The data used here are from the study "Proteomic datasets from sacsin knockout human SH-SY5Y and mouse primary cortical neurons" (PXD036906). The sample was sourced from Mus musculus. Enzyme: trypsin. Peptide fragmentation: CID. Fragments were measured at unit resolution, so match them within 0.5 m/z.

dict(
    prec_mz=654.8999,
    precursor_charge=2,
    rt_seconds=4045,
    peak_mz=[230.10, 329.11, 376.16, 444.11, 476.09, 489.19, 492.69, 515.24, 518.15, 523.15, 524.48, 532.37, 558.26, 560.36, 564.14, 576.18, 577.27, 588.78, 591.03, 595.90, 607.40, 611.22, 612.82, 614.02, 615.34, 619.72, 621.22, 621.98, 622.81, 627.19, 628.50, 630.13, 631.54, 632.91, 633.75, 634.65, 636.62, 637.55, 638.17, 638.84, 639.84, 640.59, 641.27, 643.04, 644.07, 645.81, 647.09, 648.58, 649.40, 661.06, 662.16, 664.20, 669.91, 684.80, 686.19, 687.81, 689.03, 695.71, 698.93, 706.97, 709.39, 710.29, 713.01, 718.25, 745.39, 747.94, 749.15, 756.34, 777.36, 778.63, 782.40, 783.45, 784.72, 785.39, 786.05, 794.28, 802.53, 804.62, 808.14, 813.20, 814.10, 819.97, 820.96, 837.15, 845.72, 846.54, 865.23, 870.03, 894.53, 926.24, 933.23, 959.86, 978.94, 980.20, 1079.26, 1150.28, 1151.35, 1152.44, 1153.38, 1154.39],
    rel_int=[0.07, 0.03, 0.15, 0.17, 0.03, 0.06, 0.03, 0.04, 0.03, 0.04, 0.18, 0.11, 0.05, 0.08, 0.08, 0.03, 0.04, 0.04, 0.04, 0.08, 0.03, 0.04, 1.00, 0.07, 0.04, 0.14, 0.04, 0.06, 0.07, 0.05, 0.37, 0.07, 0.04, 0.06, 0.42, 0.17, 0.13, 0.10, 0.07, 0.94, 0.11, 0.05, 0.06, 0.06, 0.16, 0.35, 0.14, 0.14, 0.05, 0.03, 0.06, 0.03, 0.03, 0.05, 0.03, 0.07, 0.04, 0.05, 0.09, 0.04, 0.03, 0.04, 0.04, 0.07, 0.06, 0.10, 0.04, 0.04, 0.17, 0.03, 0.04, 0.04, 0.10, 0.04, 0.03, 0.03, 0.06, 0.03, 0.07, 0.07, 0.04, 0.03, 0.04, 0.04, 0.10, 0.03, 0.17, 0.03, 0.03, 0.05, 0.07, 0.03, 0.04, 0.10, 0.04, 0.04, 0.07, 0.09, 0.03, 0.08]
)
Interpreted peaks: 376.16 [y1]; 489.19 [y2]; 647.09 [y4]; 718.25 [y5]; 865.23 [y6]; 980.20 [y7]; 329.11 [b1]; 444.11 [b2]; 591.03 [b3]; 662.16 [b4]; 933.23 [b7]; 630.13 [y4-NH3]; 644.07 [b4-H2O]; 645.81 [precursor-H2O^2]
Peptide matches: {"[+229.1629]-VDFASALK[+229.1629]": "very strong, 99%"}
PTMs: a TMT 6/10/11-plex tag on the N-terminus and a TMT 6/10/11-plex tag on K8; Mass error: -0.2 ppm; Intensity explained: 18%; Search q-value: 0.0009; Source protein: Microtubule-actin cross-linking factor 1, isoforms 1/2/3/4 (Macf1, Q9QXZ0); Protein positions: 2665-2672; Protein's organism: Mus musculus